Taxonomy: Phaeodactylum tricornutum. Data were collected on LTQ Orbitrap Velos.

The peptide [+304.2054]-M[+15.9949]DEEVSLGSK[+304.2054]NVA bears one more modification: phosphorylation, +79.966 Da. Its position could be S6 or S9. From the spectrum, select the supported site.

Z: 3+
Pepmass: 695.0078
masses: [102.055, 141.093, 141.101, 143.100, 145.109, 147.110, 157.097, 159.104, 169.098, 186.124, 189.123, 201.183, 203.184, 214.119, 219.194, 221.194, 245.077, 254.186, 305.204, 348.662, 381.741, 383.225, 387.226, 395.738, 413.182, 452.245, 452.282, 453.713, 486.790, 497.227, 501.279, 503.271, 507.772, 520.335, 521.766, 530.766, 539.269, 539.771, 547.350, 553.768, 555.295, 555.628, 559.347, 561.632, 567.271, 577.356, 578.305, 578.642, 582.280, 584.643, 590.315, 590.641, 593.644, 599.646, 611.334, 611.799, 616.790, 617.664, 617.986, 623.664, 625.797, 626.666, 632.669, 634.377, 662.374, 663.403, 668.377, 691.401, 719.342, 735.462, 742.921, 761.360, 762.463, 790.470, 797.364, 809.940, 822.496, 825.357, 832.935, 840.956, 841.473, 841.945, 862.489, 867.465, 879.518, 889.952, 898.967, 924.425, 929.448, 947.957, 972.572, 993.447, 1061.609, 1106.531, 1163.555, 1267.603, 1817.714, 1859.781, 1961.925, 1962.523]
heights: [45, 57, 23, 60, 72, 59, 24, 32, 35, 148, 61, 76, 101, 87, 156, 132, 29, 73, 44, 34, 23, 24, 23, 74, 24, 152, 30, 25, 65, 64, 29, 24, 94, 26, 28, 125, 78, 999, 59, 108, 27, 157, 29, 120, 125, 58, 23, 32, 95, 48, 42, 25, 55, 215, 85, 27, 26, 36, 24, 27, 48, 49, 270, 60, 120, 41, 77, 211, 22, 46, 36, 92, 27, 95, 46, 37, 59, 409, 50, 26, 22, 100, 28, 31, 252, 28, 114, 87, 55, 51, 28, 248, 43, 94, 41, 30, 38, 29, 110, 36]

The modification is on S6: [+304.2054]-M[+15.9949]DEEVS[+79.9663]LGSK[+304.2054]NVA. S6 accounts for y5 at 822.496 and y6 at 879.518, which S9 cannot do.

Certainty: 99%
Interpreted peaks: 189.12 y2, 735.46 y4, 822.50 y5, 879.52 y6, 452.25 b1, 567.27 b2, 825.36 b4, 924.43 b5, 947.96 b11²⁺, 862.49 y6-NH3, 1061.61 y8-H3PO4, 503.27 b2-CH4SO, 761.36 b4-CH4SO, 993.45 b6-H3PO4, 1106.53 b7-H3PO4, 1163.56 b8-H3PO4, 841.95 b10-H3PO4²⁺, 898.97 b11-H3PO4²⁺, 797.36 a4, 559.35 internal GSK[+304.2054]-H2O, 577.36 internal GSK[+304.2054], 634.38 internal SK[+304.2054]N, 691.40 internal GSK[+304.2054]N, 102.06 imm. E